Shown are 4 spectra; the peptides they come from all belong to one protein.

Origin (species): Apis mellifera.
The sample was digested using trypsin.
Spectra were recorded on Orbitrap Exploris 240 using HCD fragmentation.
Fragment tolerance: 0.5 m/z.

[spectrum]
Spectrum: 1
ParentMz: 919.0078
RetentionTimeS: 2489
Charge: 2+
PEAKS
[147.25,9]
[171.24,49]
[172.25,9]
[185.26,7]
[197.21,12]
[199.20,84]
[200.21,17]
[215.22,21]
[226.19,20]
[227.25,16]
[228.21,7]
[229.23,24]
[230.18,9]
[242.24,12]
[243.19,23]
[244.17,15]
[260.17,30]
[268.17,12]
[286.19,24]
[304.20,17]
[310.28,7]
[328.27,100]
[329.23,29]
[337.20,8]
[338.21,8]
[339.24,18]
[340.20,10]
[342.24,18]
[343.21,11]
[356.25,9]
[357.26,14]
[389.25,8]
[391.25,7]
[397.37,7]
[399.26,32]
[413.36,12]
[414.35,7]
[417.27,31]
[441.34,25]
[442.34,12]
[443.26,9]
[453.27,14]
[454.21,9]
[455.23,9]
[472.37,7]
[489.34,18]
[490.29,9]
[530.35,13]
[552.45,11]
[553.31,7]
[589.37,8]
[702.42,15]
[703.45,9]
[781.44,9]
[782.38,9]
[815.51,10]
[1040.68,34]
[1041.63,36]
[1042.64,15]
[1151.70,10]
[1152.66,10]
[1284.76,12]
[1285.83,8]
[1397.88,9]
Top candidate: VVEIIDQPQLNVNDLK, 0.99
Marked peaks: y1 at 147.25; y2 at 260.17; y4 at 489.34; y6 at 702.42; y7 at 815.51; y9 at 1040.68; b2 at 199.20; b3 at 328.27; b4 at 441.34; y2-H2O at 242.24; y2-NH3 at 243.19; y3-H2O at 357.26; y10-NH3 at 1151.70; b3-H2O at 310.28; a2 at 171.24; a4 at 413.36

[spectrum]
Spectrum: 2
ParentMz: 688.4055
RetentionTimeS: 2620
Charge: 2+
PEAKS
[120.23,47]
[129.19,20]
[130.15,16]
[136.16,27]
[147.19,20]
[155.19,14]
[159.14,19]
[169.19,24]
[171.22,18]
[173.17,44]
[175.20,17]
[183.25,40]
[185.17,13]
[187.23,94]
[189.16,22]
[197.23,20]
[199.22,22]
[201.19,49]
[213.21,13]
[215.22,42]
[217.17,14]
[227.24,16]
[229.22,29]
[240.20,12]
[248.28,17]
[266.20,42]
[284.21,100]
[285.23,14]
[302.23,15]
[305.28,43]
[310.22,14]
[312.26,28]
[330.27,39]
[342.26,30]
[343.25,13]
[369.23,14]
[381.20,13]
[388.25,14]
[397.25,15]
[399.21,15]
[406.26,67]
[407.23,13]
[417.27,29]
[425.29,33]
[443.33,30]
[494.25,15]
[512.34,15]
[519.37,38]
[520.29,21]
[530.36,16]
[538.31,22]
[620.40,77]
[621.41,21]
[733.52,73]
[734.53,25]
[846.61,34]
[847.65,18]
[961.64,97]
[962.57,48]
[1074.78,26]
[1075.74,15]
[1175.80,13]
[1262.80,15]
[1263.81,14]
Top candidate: ISTIDIITLTGTK, 0.99
Marked peaks: y1 at 147.19; y2 at 248.28; y3 at 305.28; y4 at 406.26; y5 at 519.37; y6 at 620.40; y7 at 733.52; y8 at 846.61; y9 at 961.64; y10 at 1074.78; y11 at 1175.80; y12 at 1262.80; b2 at 201.19; b3 at 302.23; b5 at 530.36; y1-H2O at 129.19; y4-H2O at 388.25; b2-H2O at 183.25; b3-H2O at 284.21; b4-H2O at 397.25; b5-H2O at 512.34; a2 at 173.17; y4 isotope at 407.23; y6 isotope at 621.41; y7 isotope at 734.53; y8 isotope at 847.65; y9 isotope at 962.57; y10 isotope at 1075.74; y12 isotope at 1263.81

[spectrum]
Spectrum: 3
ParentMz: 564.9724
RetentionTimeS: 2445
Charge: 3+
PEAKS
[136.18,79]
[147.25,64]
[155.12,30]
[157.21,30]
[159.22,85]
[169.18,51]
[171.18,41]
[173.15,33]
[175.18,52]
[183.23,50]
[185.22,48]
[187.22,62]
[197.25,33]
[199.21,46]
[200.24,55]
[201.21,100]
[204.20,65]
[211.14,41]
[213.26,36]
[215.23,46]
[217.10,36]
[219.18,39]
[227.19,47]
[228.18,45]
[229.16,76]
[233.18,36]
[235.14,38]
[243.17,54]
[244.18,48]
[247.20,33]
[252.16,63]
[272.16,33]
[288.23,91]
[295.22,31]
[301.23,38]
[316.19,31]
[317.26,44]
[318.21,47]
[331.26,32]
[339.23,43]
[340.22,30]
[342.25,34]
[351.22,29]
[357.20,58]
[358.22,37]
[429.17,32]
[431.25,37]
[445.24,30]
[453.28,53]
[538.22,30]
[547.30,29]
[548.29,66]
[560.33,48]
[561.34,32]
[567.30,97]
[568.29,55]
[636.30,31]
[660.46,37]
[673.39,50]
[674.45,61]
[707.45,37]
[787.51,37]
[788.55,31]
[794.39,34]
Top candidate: NHSNNLNLLLENIGK, 0.99
Marked peaks: y1 at 147.25; y2 at 204.20; y3 at 317.26; y4 at 431.25; y5 at 560.33; y6 at 673.39; b2 at 252.16; b3 at 339.23; b4 at 453.28; b5 at 567.30; b7 at 794.39

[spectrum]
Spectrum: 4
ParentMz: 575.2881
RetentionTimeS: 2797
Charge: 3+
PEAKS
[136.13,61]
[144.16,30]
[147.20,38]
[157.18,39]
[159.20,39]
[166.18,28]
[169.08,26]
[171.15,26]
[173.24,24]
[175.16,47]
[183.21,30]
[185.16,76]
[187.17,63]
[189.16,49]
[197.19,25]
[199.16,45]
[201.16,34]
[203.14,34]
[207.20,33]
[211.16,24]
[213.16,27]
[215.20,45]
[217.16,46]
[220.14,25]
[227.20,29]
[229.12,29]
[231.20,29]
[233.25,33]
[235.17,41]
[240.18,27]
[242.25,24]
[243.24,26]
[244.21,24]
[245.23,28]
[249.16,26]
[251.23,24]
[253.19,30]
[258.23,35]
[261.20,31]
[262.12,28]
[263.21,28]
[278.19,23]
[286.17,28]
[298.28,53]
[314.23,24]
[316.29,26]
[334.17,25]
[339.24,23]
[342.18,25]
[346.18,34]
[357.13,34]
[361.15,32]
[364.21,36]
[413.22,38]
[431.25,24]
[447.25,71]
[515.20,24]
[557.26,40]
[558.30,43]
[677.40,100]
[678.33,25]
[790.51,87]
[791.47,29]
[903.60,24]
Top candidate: DTSFEQLILTETNGR, 0.99
Marked peaks: y1 at 175.16; y3 at 346.18; y4 at 447.25; y6 at 677.40; y6++ at 339.24; y7 at 790.51; y8 at 903.60; b2 at 217.16; y1-H2O at 157.18; b2-H2O at 199.16; b3-H2O at 286.17; a2 at 189.16; y6 isotope at 678.33; y7 isotope at 791.47

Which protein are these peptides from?
Fatty acid synthase (412815, A0A7M7H069).